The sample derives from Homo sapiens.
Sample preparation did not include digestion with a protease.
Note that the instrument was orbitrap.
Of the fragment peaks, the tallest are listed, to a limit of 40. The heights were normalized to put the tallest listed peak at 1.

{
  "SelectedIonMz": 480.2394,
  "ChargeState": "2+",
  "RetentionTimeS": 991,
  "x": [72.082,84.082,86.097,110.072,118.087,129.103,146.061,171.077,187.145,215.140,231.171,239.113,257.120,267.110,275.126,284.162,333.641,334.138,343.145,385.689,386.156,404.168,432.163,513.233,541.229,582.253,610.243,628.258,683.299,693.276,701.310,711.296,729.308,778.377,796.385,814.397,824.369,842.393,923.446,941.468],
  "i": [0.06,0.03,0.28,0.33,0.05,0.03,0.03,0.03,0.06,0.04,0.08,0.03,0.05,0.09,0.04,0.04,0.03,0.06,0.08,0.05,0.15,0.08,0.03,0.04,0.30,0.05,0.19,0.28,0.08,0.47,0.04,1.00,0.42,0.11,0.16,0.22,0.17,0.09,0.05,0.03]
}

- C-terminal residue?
  The residue is valine (V).

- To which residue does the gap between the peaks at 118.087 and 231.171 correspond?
  The gap comes to 113.084. The residue that fits is leucine or isoleucine (L/I), residue mass 113.084.

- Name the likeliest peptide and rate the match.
  HEHHSTIV, probability 99%

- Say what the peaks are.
  y1 (118.087) | y2 (231.171) | b2 (267.110) | b3 (404.168) | b4 (541.229) | b5 (628.258) | b6 (729.308) | b7 (842.393) | b3-18 (386.156) | b6-18 (711.296) | a2 (239.113) | a4 (513.233) | a6 (701.310) | a7 (814.397) | int(TI-28) (187.145) | int(TI) (215.140) | int(HH) (275.126) | immonium V (72.082) | immonium L/I (86.097) | immonium H (110.072)

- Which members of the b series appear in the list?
  b2, b3, b4, b5, b6 and b7.

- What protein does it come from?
  Dual specificity protein kinase CLK2 (CLK2, P49760), residues 335 to 342.

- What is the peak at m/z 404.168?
  m/z 404.168 is labelled b3, which refers to the first 3 residues (HEH), charge 1+.

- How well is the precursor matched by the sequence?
  Calculation gives m/z 480.2383, hence an error of +2.3 ppm.